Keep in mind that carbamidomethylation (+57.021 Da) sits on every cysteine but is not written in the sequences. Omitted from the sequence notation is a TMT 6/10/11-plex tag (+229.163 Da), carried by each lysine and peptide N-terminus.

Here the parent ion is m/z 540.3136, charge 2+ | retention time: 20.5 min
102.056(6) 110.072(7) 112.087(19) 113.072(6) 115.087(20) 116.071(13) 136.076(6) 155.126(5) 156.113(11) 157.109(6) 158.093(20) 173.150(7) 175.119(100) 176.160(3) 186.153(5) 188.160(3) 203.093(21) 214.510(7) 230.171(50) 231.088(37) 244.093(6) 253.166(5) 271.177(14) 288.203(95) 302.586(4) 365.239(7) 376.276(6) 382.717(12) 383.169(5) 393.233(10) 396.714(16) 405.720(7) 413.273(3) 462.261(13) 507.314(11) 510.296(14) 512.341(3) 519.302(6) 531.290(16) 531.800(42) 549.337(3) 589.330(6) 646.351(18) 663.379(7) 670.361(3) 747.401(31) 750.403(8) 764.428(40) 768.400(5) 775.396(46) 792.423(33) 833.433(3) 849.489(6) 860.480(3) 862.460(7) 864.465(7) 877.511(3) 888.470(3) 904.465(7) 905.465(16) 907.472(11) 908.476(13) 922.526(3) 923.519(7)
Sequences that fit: {"YRGGEIR": "probable"}
Calculated monoisotopic mass: 1078.6086 Da
Share of listed intensity explained: 61%
Backbone bonds with an ion: 5 of 6
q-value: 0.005
Order not shown by the fragments: none
Annotated peaks:
* 102.056 = immonium E
* 112.087 = immonium R-NH3
* 136.076 = immonium Y
* 157.109 = y1-H2O
* 158.093 = y1-NH3
* 175.119 = y1
* 230.171 = intact tag
* 244.093 = internal GGE
* 271.177 = y2-NH3
* 288.203 = y2
* 365.239 = a1
* 393.233 = b1
* 396.714 = b5(2+)
* 531.290 = y5
* 531.800 = prec-NH3(2+)
* 549.337 = b2
* 589.330 = b3-NH3
* 646.351 = b4-NH3
* 663.379 = b4
* 670.361 = y6-NH3
* 764.428 = a5
* 775.396 = b5-NH3
* 792.423 = b5

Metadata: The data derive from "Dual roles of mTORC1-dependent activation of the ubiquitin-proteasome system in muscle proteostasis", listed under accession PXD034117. The material is from Mus musculus. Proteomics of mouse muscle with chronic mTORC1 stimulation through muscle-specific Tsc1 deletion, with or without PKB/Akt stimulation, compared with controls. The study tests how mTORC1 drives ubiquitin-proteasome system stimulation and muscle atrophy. Experimental condition: material: skeletal muscle. The sample was digested using trypsin. Which instrument? Q Exactive HF.